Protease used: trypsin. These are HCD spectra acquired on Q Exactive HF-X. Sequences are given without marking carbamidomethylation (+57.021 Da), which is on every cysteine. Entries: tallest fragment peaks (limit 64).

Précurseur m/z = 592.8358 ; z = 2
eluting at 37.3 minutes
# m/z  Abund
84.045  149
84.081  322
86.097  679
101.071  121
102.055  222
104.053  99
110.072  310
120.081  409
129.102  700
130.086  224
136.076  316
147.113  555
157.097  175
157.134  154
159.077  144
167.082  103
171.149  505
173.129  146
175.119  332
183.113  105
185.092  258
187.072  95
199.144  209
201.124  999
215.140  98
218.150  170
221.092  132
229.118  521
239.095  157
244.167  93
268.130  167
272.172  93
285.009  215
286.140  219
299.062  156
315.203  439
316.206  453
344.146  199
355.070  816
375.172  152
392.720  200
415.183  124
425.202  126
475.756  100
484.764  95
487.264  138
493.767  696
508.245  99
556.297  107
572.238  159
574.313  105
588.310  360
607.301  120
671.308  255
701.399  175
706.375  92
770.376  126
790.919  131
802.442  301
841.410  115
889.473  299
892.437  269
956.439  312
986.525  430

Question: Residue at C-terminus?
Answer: Arginine [R].

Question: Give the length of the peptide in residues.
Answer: Its length is 11 residues.

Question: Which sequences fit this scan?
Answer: VVPSTLTTNPR
Est. probability: 99%

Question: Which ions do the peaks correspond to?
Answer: 175.12 is y1; 272.17 is y2; 487.26 is y4; 588.31 is y5; 701.40 is y6; 802.44 is y7; 889.47 is y8; 986.53 is y9; 493.77 is y9++; 199.14 is b2; 392.72 is y7-H2O++; 484.76 is y9-H2O++; 171.15 is a2; 268.13 is internal-PST-H2O; 286.14 is internal-PST; 86.10 is imm(L/I)
Probable co-eluting peptide: VEDAVVM[Oxidation]YDK [z=2] - 147.11 is y1; 229.12 is b2; 344.15 is b3; 415.18 is b4; 425.20 is y3; 572.24 is y4; 671.31 is y5; 770.38 is y6; 841.41 is y7; 956.44 is y8